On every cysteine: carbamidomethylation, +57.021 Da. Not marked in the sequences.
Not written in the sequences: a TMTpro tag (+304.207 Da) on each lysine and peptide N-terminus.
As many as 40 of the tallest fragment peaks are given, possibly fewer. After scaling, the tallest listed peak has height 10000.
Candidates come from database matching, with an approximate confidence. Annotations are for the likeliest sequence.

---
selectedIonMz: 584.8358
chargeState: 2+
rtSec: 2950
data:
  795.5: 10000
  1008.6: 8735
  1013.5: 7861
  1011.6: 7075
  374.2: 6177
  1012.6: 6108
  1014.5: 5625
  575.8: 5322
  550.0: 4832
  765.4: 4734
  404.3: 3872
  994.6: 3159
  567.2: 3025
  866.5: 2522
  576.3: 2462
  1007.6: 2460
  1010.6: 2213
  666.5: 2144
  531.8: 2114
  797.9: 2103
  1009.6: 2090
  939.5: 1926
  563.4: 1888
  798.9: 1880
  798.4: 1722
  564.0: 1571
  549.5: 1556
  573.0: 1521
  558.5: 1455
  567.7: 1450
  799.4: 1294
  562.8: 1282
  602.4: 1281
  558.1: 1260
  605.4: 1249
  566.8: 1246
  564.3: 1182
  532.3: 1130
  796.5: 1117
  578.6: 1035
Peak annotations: y3 at 374.2, y5 at 602.4, y6 at 765.4, b1 at 404.3, b2 at 567.2, b3 at 666.5, b4 at 795.5, b5 at 866.5, b6 at 994.6, precursor-H2O^2 at 575.8, b4 iso1 at 796.5
Top hit: VYVEAQR (firm)
Elemental formula: C46[13C]7H86N12[15N]2O15 | Theoretical neutral mass: 1167.6573 Da | Precursor error: -0.2 ppm | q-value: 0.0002 | Protein: Putative secreted protein (KY5_2989, A0A291Q938) | Order taken from the database: none

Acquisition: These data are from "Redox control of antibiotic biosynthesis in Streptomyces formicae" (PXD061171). Taxon: Streptomyces formicae. Experimental condition: material: whole-cell biomass; medium: SFM agar; time: 5 days growth. Cleaved with trypsin. Spectra were acquired by CID fragmentation; the instrument was Orbitrap Eclipse. Fragment tolerance: 0.5 m/z.